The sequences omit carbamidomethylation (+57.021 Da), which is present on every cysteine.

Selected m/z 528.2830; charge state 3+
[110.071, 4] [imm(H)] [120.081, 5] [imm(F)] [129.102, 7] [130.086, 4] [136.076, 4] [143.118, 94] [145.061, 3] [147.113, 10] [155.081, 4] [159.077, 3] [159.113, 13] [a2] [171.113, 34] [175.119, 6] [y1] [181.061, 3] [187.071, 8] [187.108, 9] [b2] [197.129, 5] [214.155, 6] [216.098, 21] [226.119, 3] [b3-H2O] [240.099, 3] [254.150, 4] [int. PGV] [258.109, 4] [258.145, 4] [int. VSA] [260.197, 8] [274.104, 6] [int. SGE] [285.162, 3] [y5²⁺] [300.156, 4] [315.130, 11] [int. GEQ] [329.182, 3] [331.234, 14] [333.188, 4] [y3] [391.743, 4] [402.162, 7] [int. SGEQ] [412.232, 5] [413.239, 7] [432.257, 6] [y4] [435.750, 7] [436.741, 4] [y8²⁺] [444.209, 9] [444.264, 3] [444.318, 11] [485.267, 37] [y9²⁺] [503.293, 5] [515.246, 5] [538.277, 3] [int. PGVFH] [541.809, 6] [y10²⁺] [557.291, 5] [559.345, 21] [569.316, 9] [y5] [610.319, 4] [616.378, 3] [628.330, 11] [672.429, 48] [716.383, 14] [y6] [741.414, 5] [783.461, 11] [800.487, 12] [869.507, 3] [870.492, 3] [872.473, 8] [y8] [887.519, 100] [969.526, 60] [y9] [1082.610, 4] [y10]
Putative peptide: VSGEQLPGVFHVSAR
Confidence in the match: firm
Close rivals: n/a
Chemical formula: C70H111N21O21 | Calculated mass: 1581.8263 Da | Intensity explained: 31% | Bonds covered: 9 of 14 | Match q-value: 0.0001 | Protein's organism: Dehalobacter restrictus

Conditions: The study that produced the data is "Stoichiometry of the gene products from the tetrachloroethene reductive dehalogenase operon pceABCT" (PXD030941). The biological material was derived from Dehalobacter restrictus. Enzymatic digestion was performed using trypsin. Instrument: Orbitrap Exploris 480 (fragmentation by HCD).